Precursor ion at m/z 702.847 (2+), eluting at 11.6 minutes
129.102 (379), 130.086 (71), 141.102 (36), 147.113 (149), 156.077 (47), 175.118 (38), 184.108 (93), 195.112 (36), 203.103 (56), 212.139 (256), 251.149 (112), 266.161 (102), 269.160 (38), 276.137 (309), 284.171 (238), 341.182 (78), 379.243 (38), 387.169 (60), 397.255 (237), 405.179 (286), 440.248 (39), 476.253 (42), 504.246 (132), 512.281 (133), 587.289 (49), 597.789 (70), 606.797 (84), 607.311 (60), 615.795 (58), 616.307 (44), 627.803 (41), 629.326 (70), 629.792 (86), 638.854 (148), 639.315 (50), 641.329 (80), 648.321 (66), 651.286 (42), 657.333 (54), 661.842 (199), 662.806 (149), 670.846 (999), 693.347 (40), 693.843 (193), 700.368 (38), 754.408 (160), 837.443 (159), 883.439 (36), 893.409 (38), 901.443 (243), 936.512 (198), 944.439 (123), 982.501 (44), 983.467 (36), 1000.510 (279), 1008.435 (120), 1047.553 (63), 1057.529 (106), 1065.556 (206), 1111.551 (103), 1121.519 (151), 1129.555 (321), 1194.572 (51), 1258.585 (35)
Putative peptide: M(ox)KEVM(ox)LEDLHK (prob. 99%)
Modifications: oxidation on M1 and oxidation on M5
Molecular formula: C59H101N15O20S2
Intensity explained: 79%
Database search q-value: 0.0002
Residues the ladder does not order: none
Assigned peaks:
prec-CH4SO++	670.846
y1-H2O+	129.102
y9+	1129.555
b2+	276.137
b3+	405.179
y8+	1000.510
b2-CH4SO+	212.139
y7+	901.443
y2+	284.171
y3+	397.255
y9-CH4SO+	1065.556
y8-CH4SO+	936.512
prec-H2O++	693.843
y6+	754.408
y7-CH4SO+	837.443
b9+	1121.519
y1+	147.113
y4+	512.281
b4+	504.246
b8-CH4SO+	944.439
b8+	1008.435
int(LH)	251.149
y9-H2O+	1111.551
y2-H2O+	266.161
b10++	629.792
y5+	641.329
b3-CH4SO+	341.182
y1-NH3+	130.086
y10++	629.326
b3-H2O+	387.169
b10-CH4SO+	1194.572
y8-H2O+	982.501
a4+	476.253
b5+	651.286
b4-CH4SO+	440.248
b6-CH4SO+	700.368
y3-H2O+	379.243
b7+	893.409
y7-H2O+	883.439
b10+	1258.585

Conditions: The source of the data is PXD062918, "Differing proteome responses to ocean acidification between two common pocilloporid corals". The sample under study is from Stylophora pistillata. Tissue lysed in 5% SDS buffer with grinding and sonication, reduced (DTT), alkylated (IAA), ethanol-precipitated, digested with trypsin, C18 SPE desalted; label-free LC-MS/MS on Q Exactive HF (P. damicornis) and Orbitrap Fusion Lumos. Experimental condition: material: whole body tissue; treatment: seawater pCO2 ~940 ppm; time: 62 days; medium: seawater at 28 C; method: Q Exactive HF, label-free. Peptides were generated by digestion with trypsin. Dissociation method: HCD.